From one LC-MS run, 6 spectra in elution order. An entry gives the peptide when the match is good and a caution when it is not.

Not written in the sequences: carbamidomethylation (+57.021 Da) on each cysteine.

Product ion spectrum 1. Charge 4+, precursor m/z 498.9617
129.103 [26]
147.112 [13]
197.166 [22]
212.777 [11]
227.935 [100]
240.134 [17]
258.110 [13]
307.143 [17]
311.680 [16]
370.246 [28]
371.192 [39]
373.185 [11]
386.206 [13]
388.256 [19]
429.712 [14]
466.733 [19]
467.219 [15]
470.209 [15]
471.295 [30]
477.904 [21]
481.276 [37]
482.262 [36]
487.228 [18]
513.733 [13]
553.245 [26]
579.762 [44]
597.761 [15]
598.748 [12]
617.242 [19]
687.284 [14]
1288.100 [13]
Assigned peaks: [(147.112, "y1 +K"), (307.143, "y2 +C"), (470.209, "y3 +Y"), (617.242, "y4 +M(+15.99)"), (373.185, "b3 +RSE"), (487.228, "b4 +N"), (429.712, "b7^2 +KNE"), (579.762, "b10^2 +GQD"), (129.103, "y1-H2O"), (553.245, "y4-CH4SO"), (513.733, "b9-NH3^2")]
Candidate sequences:
- RSENKNEGQDAM(+15.99)M(+15.99)YCK (confidence 99%)
Precursor mass error: +2.1 ppm | Cleavages seen: 8 of 15 | Measured neutral mass: 1991.818 Da | Stretches of unproven order: R1-E3, K5-E7, G8-D10, A11-M12

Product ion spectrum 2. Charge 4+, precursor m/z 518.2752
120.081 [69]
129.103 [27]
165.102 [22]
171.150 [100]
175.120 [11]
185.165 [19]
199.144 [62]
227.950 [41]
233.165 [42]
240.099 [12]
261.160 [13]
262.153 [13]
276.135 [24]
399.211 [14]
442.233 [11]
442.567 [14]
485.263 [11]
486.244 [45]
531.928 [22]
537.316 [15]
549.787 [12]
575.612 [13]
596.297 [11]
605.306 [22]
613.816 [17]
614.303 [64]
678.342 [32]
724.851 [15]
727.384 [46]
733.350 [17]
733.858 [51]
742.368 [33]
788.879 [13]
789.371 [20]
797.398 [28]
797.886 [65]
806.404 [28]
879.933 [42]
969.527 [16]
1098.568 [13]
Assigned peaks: [(175.120, "y1 +R"), (262.153, "y2 +S"), (399.211, "y3 +H"), (486.244, "y4 +S"), (614.303, "y5 +Q"), (727.384, "y6 +I"), (969.527, "y8 +NK"), (485.263, "y8^2"), (1098.568, "y9 +E"), (549.787, "y9^2"), (613.816, "y10^2 +Q"), (678.342, "y11^2 +E"), (742.368, "y12^2 +Q"), (806.404, "y13^2 +Q"), (879.933, "y14^2 +F"), (199.144, "b2 +VV"), (596.297, "y5-H2O"), (605.306, "y10-NH3^2"), (733.858, "y12-NH3^2"), (797.398, "y13-H2O^2"), (797.886, "y13-NH3^2"), (171.150, "a2"), (233.165, "int IF-CO"), (261.160, "int IF"), (276.135, "int FQ"), (120.081, "imm(F)")]
Candidate sequences:
- VVIFQQEQENKIQSHSR (confidence 99%)
Precursor mass error: +3.0 ppm | Cleavages seen: 14 of 16 | Measured neutral mass: 2069.072 Da | Stretches of unproven order: N10-K11

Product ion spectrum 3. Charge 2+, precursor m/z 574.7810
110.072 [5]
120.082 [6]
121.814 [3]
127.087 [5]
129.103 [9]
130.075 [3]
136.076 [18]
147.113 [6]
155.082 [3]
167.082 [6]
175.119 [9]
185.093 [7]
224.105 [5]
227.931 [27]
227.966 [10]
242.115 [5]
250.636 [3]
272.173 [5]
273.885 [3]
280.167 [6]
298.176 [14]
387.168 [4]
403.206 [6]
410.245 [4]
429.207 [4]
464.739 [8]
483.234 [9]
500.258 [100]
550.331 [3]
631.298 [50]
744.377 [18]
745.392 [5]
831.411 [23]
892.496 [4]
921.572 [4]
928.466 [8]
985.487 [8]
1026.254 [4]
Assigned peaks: [(175.119, "y1 +R"), (403.206, "y4 +GGN"), (500.258, "y5 +P"), (250.636, "y5^2"), (631.298, "y6 +M"), (744.377, "y7 +L"), (831.411, "y8 +S"), (928.466, "y9 +P"), (464.739, "y9^2"), (985.487, "y10 +G"), (483.234, "y5-NH3"), (242.115, "y5-NH3^2"), (387.168, "b4-H2O"), (127.087, "int GP-CO"), (155.082, "int GP"), (167.082, "int PS-H2O"), (185.093, "int PS"), (280.167, "int PSL-H2O"), (298.176, "int PSL"), (136.076, "imm(Y)")]
Candidate sequences:
- YGPSLMPGGNR (confidence 99%)
Precursor mass error: +2.6 ppm | Cleavages seen: 8 of 10 | Measured neutral mass: 1147.547 Da | Stretches of unproven order: G8-N10

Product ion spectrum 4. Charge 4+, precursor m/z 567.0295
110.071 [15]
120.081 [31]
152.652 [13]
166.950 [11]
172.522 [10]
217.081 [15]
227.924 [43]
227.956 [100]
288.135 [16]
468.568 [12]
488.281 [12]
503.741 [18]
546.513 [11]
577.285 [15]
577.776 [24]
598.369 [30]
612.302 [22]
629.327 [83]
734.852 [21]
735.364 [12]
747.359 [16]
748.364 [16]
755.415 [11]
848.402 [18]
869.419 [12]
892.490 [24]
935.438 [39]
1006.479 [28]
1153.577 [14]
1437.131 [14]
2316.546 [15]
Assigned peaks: [(747.359, "y6"), (848.402, "y7 +T"), (935.438, "y8 +S"), (1006.479, "y9 +A"), (503.741, "y9^2"), (577.285, "y10^2 +F"), (734.852, "y13^2 +TDV"), (629.327, "b6"), (612.302, "b6-NH3"), (217.081, "int TD"), (120.081, "imm(F)")]
Candidate sequences:
- KGSLENPATDVFASTEEGEKR (confidence 90%)
Precursor mass error: -1.4 ppm | Cleavages seen: 7 of 20 | From protein: 26S proteasome non-ATPase regulatory subunit 12 (PSMD12, G5BVE2) | Position in protein: 330-350 | Species: Heterocephalus glaber | Measured neutral mass: 2264.089 Da | Stretches of unproven order: K1-N6, P7-A8, T9-V11, E16-R21

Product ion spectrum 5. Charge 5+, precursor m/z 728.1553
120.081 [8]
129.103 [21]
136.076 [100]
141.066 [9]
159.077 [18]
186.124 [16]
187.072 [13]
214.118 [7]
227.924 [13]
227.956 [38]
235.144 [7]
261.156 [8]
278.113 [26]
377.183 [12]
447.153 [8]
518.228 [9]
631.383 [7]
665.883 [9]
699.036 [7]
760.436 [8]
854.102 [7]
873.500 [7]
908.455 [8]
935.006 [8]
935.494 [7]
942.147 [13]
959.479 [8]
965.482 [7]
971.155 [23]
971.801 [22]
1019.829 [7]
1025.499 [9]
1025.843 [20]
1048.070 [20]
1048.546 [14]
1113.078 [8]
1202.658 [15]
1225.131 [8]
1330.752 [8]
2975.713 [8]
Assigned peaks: [(261.156, "y2 +NK"), (631.383, "y5 +EKI"), (873.500, "y7 +IE"), (1202.658, "y10 +SLE"), (1330.752, "y11 +K"), (665.883, "y11^2"), (935.006, "y15^2"), (1048.070, "y17^2 +PE"), (699.036, "y17^3"), (908.455, "y22^3"), (942.147, "y23^3 +T"), (971.155, "y24^3 +S"), (1025.499, "y25^3 +Y"), (187.072, "b2 +GE"), (129.103, "y1-H2O"), (447.153, "b4-NH3"), (159.077, "a2"), (186.124, "int NV-CO"), (214.118, "int NV"), (278.113, "int YN"), (377.183, "int YNV"), (120.081, "imm(F)"), (136.076, "imm(Y)")]
Candidate sequences:
- GEYNVYSTFQSHEPEFDYLKSLEIEEKINK (confidence 90%)
Precursor mass error: +2.6 ppm | Cleavages seen: 12 of 29 | Measured neutral mass: 3635.740 Da | Stretches of unproven order: G1-E2, Y3-V5, F9-E13, P14-E15, F16-L19, S21-E23, I24-E25, E26-I28, N29-K30

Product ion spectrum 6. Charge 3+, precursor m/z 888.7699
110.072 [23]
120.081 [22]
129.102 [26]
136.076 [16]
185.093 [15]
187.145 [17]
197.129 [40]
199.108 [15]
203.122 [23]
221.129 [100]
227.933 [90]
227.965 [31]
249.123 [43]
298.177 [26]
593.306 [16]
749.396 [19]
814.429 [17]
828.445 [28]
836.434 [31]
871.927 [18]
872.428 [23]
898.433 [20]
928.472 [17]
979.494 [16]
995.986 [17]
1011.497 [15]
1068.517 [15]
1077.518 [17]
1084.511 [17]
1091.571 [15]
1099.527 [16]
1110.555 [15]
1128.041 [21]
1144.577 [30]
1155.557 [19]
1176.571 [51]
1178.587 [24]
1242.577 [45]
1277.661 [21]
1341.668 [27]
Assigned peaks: [(898.433, "y7"), (871.927, "y15^2"), (928.472, "y16^2 +I"), (249.123, "b2 +TF"), (129.102, "y1-H2O"), (221.129, "a2"), (120.081, "imm(F)"), (872.428, "y15^2+i")]
Candidate sequences:
- TFTTQETITNAETAKEWFLM(+15.99)SAK (confidence 60%)
Measured neutral mass: 2663.288 Da

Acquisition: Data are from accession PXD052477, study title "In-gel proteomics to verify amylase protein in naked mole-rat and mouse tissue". The study covers Mus musculus and Heterocephalus glaber. Sample conditions: extract: in-gel tryptic digest. The peptides result from digestion with trypsin. Instrument = Orbitrap Exploris 480; fragmentation = HCD.